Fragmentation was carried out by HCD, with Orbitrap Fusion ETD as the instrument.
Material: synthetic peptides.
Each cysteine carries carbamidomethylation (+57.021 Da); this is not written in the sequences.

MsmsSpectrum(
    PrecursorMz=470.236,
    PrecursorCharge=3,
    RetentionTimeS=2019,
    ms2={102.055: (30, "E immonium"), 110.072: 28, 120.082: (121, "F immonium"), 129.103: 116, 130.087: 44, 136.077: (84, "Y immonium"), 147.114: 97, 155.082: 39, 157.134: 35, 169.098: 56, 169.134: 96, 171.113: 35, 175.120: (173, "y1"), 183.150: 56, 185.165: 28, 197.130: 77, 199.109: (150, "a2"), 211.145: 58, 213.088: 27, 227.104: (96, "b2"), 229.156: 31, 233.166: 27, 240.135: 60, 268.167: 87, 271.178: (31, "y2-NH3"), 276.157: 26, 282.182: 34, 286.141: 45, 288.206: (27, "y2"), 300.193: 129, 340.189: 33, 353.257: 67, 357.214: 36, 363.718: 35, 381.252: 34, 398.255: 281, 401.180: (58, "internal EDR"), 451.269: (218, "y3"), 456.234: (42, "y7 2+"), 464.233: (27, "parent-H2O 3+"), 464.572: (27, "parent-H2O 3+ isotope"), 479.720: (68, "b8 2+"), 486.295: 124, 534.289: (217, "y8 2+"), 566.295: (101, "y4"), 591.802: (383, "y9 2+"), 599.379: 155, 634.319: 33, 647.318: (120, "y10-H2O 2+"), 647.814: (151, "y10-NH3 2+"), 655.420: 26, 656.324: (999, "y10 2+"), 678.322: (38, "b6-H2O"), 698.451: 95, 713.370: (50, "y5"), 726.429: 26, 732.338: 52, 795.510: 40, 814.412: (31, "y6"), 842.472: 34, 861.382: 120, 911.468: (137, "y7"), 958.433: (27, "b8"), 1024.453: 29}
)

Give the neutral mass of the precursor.
Take the m/z, subtract 1.00728, multiply what remains by 3, and you get 1407.686 Da.

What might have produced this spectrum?
1. PEDRPTFDYLR	high